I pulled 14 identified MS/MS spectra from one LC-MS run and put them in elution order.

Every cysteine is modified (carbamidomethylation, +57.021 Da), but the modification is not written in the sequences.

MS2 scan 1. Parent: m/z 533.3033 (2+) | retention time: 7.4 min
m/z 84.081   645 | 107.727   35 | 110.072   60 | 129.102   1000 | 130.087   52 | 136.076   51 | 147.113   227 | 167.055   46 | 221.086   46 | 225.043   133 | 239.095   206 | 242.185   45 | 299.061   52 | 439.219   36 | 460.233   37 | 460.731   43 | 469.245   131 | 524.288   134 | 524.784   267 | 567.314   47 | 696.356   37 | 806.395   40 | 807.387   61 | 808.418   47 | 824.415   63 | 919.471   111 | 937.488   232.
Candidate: KLQEKYEK
Confidence: 99%
Alternatives: -
Mods: none
Molecular formula: C48H80N12O15
Mass error: +5.1 ppm
Bond coverage: 6 of 7
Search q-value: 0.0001
Neutral mass: 1064.592 Da
Peak annotations: 84.081 = immonium K-NH3, 129.102 = y1-H2O+, 130.087 = y1-NH3+, 136.076 = immonium Y, 147.113 = y1+, 242.185 = b2+, 439.219 = y3+, 524.288 = precursor-H2O++, 524.784 = precursor-NH3++, 567.314 = y4+, 696.356 = y5+, 806.395 = y6-H2O+, 807.387 = y6-NH3+, 824.415 = y6+, 937.488 = y7+

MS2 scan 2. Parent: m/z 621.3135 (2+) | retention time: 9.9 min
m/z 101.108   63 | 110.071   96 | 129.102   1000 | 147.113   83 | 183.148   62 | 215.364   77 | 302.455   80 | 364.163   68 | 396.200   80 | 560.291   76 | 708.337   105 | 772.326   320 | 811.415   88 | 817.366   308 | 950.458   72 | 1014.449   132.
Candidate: KVLEPEDM[Oxidation]HK
Confidence: 90%
Alternatives: -
Mods: oxidation on M8
Molecular formula: C53H88N14O18S
Mass error: +0.2 ppm
Bond coverage: 4 of 9
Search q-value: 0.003
Neutral mass: 1240.612 Da
Peak annotations: 101.108 = a1+, 110.071 = immonium H, 129.102 = y1-H2O+, 147.113 = y1+, 772.326 = y6+, 811.415 = b7+, 950.458 = y8-CH4SO+, 1014.449 = y8+

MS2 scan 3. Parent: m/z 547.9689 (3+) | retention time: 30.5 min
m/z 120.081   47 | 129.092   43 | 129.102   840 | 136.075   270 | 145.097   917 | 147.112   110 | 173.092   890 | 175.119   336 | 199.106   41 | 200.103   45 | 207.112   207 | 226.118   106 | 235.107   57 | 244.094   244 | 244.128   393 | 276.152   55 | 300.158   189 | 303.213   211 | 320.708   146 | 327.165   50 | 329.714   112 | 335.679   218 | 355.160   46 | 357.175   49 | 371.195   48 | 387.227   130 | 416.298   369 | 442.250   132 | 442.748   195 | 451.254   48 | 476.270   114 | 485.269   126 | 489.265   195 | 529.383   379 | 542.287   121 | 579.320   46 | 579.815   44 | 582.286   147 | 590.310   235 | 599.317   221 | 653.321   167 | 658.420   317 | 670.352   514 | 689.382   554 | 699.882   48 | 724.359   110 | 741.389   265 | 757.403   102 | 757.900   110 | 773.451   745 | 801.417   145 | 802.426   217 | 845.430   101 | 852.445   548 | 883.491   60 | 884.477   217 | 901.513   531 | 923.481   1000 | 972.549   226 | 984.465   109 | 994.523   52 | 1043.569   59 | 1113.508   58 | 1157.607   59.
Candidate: KDQINAAQDELIKR
Confidence: 99%
Alternatives: -
Mods: none
Molecular formula: C69H120N22O24
Mass error: +0.2 ppm
Bond coverage: 12 of 13
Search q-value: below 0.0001
Neutral mass: 1640.885 Da
Peak annotations: 175.119 = y1+, 200.103 = int. AQ, 226.118 = b2-H2O+, 244.094 = int. DQ, 244.128 = b2+, 300.158 = b5++, 303.213 = y2+, 320.708 = y5-H2O++, 327.165 = b6-NH3++, 329.714 = y5++, 335.679 = b6++, 355.160 = b3-NH3+, 357.175 = int. DQI, 371.195 = b7++, 387.227 = y6++, 416.298 = y3+, 442.250 = y7-H2O++, 442.748 = y7-NH3++, 451.254 = y7++, 485.269 = b4+, 529.383 = y4+, 542.287 = precursor-NH3+++, 579.320 = y10++, 582.286 = b5-NH3+, 599.317 = b5+, 653.321 = b6-NH3+, 658.420 = y5+, 670.352 = b6+, 699.882 = y12++, 724.359 = b7-NH3+, 741.389 = b7+, 757.403 = y13++, 757.900 = y13++ iso1, 773.451 = y6+, 883.491 = y7-H2O+, 884.477 = y7-NH3+, 901.513 = y7+, 972.549 = y8+, 984.465 = b9+, 1043.569 = y9+, 1113.508 = b10+, 1157.607 = y10+

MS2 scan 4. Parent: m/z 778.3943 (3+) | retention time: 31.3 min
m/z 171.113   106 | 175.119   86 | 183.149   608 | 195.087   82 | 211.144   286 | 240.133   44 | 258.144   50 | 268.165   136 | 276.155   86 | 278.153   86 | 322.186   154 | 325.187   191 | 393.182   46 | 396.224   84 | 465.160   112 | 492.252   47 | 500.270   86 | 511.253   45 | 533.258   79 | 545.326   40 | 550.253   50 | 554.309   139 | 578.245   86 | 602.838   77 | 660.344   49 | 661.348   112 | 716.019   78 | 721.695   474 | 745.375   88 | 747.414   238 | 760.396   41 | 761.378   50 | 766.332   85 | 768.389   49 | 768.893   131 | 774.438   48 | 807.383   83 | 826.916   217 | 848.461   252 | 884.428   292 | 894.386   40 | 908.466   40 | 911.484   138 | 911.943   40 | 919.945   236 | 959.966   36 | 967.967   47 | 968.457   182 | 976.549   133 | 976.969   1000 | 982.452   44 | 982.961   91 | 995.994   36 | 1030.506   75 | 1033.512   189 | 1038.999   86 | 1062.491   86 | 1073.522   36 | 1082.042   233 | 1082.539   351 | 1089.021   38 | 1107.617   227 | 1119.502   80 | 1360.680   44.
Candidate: VAPINADSTNNEPVHLKQEEK
Confidence: 99%
Alternatives: -
Mods: none
Molecular formula: C99H161N29O36
Mass error: -2.1 ppm
Bond coverage: 14 of 20
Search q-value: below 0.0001
Neutral mass: 2332.161 Da
Peak annotations: 171.113 = b2+, 183.149 = int. PI-CO, 211.144 = int. PI, 258.144 = y2-H2O+, 268.165 = b3+, 276.155 = y2+, 325.187 = int. PIN, 396.224 = int. APIN, 511.253 = int. PINAD, 533.258 = y4+, 554.309 = y9++, 661.348 = y5+, 721.695 = y19+++, 745.375 = y20+++, 768.389 = b8+, 774.438 = y6+, 826.916 = y14++, 884.428 = y15++, 911.484 = y7+, 919.945 = y16++, 967.967 = y17-H2O++, 968.457 = y17-NH3++, 976.969 = y17++, 1033.512 = y18++, 1073.522 = y19-NH3++, 1082.042 = y19++, 1082.539 = y19++ iso1, 1107.617 = y9+
Probable co-eluting peptide: YADDLKTPAKEFR (2+, m/z 777.40): 175.119 = y1+, 322.186 = y2+, 465.160 = b4+, 578.245 = b5+, 747.414 = y6+, 807.383 = b7+, 848.461 = y7+

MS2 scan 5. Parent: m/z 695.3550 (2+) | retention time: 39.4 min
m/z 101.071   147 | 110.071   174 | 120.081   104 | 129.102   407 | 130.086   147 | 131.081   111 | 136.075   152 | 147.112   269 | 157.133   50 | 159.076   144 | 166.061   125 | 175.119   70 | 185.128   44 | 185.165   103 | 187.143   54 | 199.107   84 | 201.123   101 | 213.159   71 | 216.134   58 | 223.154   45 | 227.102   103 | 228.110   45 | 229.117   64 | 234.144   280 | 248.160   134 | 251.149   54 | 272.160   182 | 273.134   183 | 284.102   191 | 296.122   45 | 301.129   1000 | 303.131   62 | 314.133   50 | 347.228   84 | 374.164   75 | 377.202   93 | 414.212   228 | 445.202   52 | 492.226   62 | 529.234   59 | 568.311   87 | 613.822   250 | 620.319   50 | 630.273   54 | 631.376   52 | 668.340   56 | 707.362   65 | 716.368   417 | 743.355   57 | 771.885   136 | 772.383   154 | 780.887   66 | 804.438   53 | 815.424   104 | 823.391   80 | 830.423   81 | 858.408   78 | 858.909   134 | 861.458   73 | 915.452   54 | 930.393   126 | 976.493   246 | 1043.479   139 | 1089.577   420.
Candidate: YHIDTEGNIISK
Confidence: 99%
Alternatives: -
Mods: none
Molecular formula: C61H96N16O21
Mass error: +1.3 ppm
Bond coverage: 9 of 11
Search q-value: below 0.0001
Neutral mass: 1388.695 Da
Peak annotations: 110.071 = immonium H, 129.102 = y1-H2O+, 130.086 = y1-NH3+, 136.075 = immonium Y, 147.112 = y1+, 201.123 = int. IS, 216.134 = y2-H2O+, 223.154 = int. HI-CO, 229.117 = int. ID, 234.144 = y2+, 251.149 = int. HI, 273.134 = a2+, 301.129 = b2+, 347.228 = y3+, 414.212 = b3+, 529.234 = b4+, 613.822 = y11++, 631.376 = y6+, 861.458 = y8+, 930.393 = b8+, 976.493 = y9+, 1043.479 = b9+, 1089.577 = y10+

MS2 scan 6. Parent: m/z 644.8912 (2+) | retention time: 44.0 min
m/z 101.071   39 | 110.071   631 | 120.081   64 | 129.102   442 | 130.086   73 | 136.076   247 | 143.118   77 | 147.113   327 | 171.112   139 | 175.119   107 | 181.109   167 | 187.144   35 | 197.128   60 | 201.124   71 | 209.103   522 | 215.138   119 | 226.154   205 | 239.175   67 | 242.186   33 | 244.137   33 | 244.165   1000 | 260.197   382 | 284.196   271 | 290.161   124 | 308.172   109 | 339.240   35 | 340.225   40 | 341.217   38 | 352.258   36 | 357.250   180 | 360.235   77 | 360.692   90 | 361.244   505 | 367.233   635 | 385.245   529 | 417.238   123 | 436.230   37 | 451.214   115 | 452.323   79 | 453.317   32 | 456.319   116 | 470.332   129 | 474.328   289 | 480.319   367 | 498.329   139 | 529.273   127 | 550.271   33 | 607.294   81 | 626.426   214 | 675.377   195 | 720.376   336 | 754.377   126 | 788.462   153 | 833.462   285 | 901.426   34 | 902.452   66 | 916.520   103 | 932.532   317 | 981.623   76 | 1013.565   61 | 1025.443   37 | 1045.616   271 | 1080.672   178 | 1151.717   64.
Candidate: HAVQNGIIVLPK
Confidence: 99%
Alternatives: -
Mods: none
Molecular formula: C59H101N17O15
Mass error: +1.2 ppm
Bond coverage: 11 of 11
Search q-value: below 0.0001
Neutral mass: 1287.768 Da
Peak annotations: 101.071 = immonium Q, 110.071 = immonium H, 129.102 = y1-H2O+, 130.086 = y1-NH3+, 143.118 = int. AV-CO, 147.113 = y1+, 171.112 = int. AV, 181.109 = a2+, 209.103 = b2+, 226.154 = y2-H2O+, 244.165 = y2+, 284.196 = int. GII, 290.161 = b3-H2O+, 308.172 = b3+, 339.240 = y3-H2O+, 340.225 = y3-NH3+, 357.250 = y3+, 360.692 = b7++, 417.238 = b8++, 436.230 = b4+, 456.319 = y4+, 550.271 = b5+, 607.294 = b6+, 720.376 = b7+, 833.462 = b8+, 932.532 = b9+, 1045.616 = b10+, 1080.672 = y10+, 1151.717 = y11+

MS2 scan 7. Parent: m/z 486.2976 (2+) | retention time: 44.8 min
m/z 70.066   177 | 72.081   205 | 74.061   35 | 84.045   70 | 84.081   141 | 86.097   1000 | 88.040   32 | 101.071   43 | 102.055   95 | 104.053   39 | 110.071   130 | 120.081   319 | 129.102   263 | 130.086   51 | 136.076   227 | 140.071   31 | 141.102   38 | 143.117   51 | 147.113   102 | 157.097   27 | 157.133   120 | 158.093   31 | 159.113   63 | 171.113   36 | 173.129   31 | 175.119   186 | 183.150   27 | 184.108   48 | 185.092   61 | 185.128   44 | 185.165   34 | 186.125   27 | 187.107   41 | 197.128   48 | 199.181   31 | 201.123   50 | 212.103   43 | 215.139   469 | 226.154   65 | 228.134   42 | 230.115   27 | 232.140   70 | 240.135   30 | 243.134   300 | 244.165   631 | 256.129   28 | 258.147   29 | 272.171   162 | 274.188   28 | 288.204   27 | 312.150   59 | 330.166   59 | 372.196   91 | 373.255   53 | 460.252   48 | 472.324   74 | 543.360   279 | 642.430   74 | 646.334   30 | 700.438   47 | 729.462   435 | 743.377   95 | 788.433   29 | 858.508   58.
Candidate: LESVAVVVR
Confidence: 99%
Alternatives: -
Mods: none
Molecular formula: C43H78N12O13
Mass error: -0.5 ppm
Bond coverage: 8 of 8
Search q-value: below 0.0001
Neutral mass: 970.581 Da
Peak annotations: 72.081 = immonium V, 84.045 = immonium E-H2O, 86.097 = immonium L/I, 102.055 = immonium E, 143.117 = int. VA-CO, 158.093 = y1-NH3+, 159.113 = int. SV-CO, 171.113 = int. VA, 175.119 = y1+, 187.107 = int. SV, 215.139 = a2+, 240.135 = int. SVA-H2O, 243.134 = b2+, 258.147 = int. SVA, 274.188 = y2+, 330.166 = b3+, 373.255 = y3+, 472.324 = y4+, 543.360 = y5+, 642.430 = y6+, 729.462 = y7+, 858.508 = y8+

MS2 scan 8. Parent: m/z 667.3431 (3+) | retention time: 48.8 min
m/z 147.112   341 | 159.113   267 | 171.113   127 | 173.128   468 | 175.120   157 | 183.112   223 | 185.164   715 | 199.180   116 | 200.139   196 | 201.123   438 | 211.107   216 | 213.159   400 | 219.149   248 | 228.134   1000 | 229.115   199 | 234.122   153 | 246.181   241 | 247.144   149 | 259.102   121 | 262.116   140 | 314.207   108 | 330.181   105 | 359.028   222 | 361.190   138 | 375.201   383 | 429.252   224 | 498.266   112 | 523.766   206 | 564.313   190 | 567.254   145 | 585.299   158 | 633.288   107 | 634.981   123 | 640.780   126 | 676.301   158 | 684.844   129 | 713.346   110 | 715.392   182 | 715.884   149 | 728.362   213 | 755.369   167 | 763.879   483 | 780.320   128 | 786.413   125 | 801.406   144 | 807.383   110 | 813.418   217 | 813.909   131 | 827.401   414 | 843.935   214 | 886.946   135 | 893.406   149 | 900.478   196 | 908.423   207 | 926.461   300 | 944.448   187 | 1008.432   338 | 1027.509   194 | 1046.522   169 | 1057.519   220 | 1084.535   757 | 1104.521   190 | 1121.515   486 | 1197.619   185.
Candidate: INFVASGNLGTVNQSHDVK
Confidence: 99%
Alternatives: -
Mods: none
Molecular formula: C86H138N26O29
Mass error: -2.4 ppm
Bond coverage: 14 of 18
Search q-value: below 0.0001
Neutral mass: 1999.007 Da
Peak annotations: 147.112 = y1+, 171.113 = int. VA, 173.128 = int. TV-CO, 183.112 = int. TV-H2O, 200.139 = a2+, 201.123 = int. TV, 211.107 = b2-NH3+, 219.149 = int. FV-CO, 228.134 = b2+, 234.122 = int. NF-CO, 246.181 = y2+, 247.144 = int. FV, 259.102 = int. SGN, 262.116 = int. NF, 375.201 = b3+, 498.266 = y4+, 585.299 = y5+, 684.844 = y13++, 728.362 = y14++, 755.369 = y15-NH3++, 763.879 = y15++, 813.418 = y16++, 827.401 = y7+, 886.946 = y17++, 926.461 = y8+, 1027.509 = y9+, 1057.519 = b11-NH3+, 1084.535 = y10+, 1197.619 = y11+
Probable co-eluting peptide: VILDLM[Oxidation]NNEEK (2+, m/z 667.34): 213.159 = b2+, 780.320 = y6+, 893.406 = y7+, 1008.432 = y8+, 1121.515 = y9+

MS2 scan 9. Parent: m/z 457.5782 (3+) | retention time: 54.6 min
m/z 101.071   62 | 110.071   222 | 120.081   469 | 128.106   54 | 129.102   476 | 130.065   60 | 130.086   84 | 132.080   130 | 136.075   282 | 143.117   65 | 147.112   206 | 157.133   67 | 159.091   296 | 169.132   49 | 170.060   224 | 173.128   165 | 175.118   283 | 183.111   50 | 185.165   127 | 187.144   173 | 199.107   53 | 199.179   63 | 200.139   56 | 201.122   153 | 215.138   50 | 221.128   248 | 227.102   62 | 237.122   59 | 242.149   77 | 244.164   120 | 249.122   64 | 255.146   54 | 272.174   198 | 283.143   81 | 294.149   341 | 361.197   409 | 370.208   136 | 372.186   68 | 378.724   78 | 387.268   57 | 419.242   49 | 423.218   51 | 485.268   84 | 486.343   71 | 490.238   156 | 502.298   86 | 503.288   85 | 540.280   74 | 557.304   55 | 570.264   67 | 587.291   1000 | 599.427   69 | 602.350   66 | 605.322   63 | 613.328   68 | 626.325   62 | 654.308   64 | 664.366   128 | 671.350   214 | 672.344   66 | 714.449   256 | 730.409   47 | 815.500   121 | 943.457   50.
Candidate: WIKENIPEWR
Confidence: 99%
Alternatives: -
Mods: none
Molecular formula: C65H95N17O16
Mass error: -1.1 ppm
Bond coverage: 7 of 9
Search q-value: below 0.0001
Neutral mass: 1369.713 Da
Peak annotations: 159.091 = immonium W, 175.118 = y1+, 272.174 = a2+, 294.149 = y4++, 361.197 = y2+, 372.186 = int. KEN, 485.268 = int. IKEN, 490.238 = y3+, 540.280 = b4-NH3+, 557.304 = b4+, 570.264 = y4-NH3+, 587.291 = y4+, 671.350 = b5+, 943.457 = y7+

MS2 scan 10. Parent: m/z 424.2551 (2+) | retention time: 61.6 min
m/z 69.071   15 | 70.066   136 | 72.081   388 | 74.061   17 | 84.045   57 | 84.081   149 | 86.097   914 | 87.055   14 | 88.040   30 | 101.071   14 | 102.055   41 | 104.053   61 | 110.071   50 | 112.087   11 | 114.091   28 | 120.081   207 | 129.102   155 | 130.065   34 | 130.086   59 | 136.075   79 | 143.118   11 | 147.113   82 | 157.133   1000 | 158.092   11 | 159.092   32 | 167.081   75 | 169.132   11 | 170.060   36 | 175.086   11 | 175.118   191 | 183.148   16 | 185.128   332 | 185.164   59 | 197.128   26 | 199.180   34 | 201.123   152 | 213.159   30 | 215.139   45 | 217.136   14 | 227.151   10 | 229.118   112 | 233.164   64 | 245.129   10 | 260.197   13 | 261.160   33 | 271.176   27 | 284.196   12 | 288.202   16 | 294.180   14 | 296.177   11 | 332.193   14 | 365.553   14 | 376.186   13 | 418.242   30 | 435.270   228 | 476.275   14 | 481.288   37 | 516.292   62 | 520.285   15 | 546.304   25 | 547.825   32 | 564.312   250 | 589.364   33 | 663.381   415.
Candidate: AIVEFLR
Confidence: 90%
Alternatives: ALVEFLR [5%]
I/L variants: identical fragment masses.
Mods: none
Molecular formula: C40H66N10O10
Mass error: -0.8 ppm
Bond coverage: 5 of 6
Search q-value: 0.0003
Neutral mass: 846.496 Da
Peak annotations (best match): 72.081 = immonium V, 84.045 = immonium E-H2O, 86.097 = immonium L/I, 102.055 = immonium E, 112.087 = immonium R-NH3, 120.081 = immonium F, 157.133 = a2+, 158.092 = y1-NH3+, 175.118 = y1+, 185.128 = b2+, 185.164 = int. IV-CO, 201.123 = int. VE-CO, 213.159 = int. IV, 229.118 = int. VE, 233.164 = int. FL-CO, 261.160 = int. FL, 271.176 = y2-NH3+, 284.196 = b3+, 288.202 = y2+, 332.193 = y5++, 376.186 = int. VEF, 418.242 = y3-NH3+, 435.270 = y3+, 546.304 = y4-H2O+, 564.312 = y4+, 663.381 = y5+

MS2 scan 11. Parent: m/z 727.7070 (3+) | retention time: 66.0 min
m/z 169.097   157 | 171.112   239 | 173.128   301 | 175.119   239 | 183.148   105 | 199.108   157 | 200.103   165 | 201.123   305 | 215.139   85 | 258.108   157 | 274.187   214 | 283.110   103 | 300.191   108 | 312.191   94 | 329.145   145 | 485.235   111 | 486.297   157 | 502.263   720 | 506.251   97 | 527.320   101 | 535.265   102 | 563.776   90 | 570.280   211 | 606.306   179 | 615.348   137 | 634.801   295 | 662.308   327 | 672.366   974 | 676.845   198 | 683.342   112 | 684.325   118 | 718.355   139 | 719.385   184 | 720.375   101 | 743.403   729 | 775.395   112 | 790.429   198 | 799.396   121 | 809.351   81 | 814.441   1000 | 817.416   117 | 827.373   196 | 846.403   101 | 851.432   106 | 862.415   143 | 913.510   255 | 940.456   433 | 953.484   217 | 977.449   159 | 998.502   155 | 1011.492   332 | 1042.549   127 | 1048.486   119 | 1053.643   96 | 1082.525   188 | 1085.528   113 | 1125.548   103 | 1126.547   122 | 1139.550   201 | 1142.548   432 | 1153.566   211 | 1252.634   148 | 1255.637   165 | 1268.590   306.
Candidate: AAETVHSMIAQEVAAGIPTER
Confidence: 99%
Alternatives: -
Mods: none
Molecular formula: C92H153N27O32S
Mass error: +4.4 ppm
Bond coverage: 11 of 20
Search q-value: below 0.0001
Neutral mass: 2180.099 Da
Peak annotations: 171.112 = int. VA, 173.128 = int. TV-CO, 175.119 = y1+, 199.108 = int. PT, 200.103 = int. AQ, 201.123 = int. TV, 258.108 = int. QE, 312.191 = int. IPT, 329.145 = int. AQE, 485.235 = y4-NH3+, 502.263 = y4+, 506.251 = b10++, 570.280 = b11++, 615.348 = y5+, 634.801 = b12++, 672.366 = y6+, 743.403 = y7+, 809.351 = b8-H2O+, 814.441 = y8+, 827.373 = b8+, 913.510 = y9+, 940.456 = b9+, 1011.492 = b10+, 1042.549 = y10+, 1139.550 = b11+, 1268.590 = b12+

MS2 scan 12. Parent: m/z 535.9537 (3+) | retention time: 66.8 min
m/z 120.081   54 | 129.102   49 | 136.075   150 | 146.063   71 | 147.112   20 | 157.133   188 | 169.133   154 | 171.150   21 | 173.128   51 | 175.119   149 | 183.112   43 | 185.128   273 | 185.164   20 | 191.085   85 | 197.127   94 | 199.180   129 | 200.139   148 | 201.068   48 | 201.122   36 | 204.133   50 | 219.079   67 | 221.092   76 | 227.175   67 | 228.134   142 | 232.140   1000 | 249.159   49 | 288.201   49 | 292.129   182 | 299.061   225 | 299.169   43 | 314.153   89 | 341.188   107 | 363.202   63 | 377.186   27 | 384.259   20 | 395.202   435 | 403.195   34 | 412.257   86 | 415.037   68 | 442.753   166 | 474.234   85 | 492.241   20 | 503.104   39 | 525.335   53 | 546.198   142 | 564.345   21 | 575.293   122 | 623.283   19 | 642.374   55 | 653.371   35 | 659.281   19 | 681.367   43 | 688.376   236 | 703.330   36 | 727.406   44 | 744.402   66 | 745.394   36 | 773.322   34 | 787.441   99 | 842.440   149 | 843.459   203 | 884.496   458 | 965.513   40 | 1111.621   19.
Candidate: MSLYGAVPVLYAHGK
Confidence: 99%
Alternatives: -
Mods: none
Molecular formula: C75H116N18O19S
Mass error: +0.5 ppm
Bond coverage: 9 of 14
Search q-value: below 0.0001
Neutral mass: 1604.839 Da
Peak annotations: 129.102 = y1-H2O+, 136.075 = immonium Y, 147.112 = y1+, 191.085 = a2+, 201.068 = b2-H2O+, 204.133 = y2+, 219.079 = b2+, 228.134 = int. GAV, 292.129 = int. YGA, 314.153 = b3-H2O+, 395.202 = y4-NH3+, 442.753 = y8++, 575.293 = y5+, 623.283 = b6+, 681.367 = int. PVLYAH, 688.376 = y6+, 787.441 = y7+, 884.496 = y8+, 1111.621 = y11+

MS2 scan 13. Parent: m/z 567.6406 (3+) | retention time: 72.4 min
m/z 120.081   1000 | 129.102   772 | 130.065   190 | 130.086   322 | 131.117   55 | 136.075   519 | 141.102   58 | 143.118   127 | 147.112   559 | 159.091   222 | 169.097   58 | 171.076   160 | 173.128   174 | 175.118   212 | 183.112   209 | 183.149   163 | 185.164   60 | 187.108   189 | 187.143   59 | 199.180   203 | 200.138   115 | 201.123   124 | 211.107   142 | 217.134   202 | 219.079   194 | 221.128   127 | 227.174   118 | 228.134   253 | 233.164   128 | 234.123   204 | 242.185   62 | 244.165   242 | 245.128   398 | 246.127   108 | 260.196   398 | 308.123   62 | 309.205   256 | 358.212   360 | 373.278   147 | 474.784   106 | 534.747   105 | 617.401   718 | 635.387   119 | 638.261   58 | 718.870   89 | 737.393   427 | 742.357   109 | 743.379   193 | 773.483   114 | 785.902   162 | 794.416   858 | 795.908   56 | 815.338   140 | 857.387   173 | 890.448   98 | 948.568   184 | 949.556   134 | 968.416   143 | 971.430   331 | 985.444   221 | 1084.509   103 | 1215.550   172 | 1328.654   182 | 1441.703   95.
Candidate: INNERWDGVPFILK
Confidence: 99%
Alternatives: -
Mods: none
Molecular formula: C79H121N21O21
Mass error: -2.7 ppm
Bond coverage: 8 of 13
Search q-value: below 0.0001
Neutral mass: 1699.900 Da
Peak annotations: 120.081 = immonium F, 129.102 = y1-H2O+, 130.086 = y1-NH3+, 147.112 = y1+, 159.091 = immonium W, 187.143 = y3++, 199.180 = int. IL-CO, 200.138 = a2+, 211.107 = b2-NH3+, 217.134 = int. PF-CO, 227.174 = int. IL, 228.134 = b2+, 242.185 = y2-H2O+, 245.128 = int. PF, 260.196 = y2+, 309.205 = y5++, 358.212 = int. PFI, 373.278 = y3+, 617.401 = y5+, 737.393 = y12++, 773.483 = y7+, 785.902 = y13-NH3++, 794.416 = y13++, 968.416 = b8-NH3+, 985.444 = b8+, 1084.509 = b9+, 1328.654 = b11+, 1441.703 = b12+

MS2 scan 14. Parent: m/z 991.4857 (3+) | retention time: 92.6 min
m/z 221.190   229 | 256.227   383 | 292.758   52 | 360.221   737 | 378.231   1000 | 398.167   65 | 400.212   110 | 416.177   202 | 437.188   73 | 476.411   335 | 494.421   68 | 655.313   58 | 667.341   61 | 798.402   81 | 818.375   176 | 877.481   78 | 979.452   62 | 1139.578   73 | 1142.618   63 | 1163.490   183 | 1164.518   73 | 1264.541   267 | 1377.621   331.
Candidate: KIFDLLM[Oxidation]YVDQNVLTDTEYFEFGR
Confidence: 90%
Alternatives: -
Mods: oxidation on M7
Molecular formula: C137H202N30O42S
Mass error: +1.3 ppm
Bond coverage: 6 of 23
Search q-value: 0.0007
Neutral mass: 2971.435 Da
Peak annotations: 655.313 = y5+, 798.402 = b13++, 818.375 = y6+, 877.481 = b7+, 1163.490 = y9+, 1264.541 = y10+, 1377.621 = y11+

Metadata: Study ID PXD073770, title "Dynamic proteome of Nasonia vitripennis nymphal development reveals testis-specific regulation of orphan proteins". The sample was prepared from Nasonia vitripennis. Cleaved with trypsin. Data acquired on Q Exactive HF.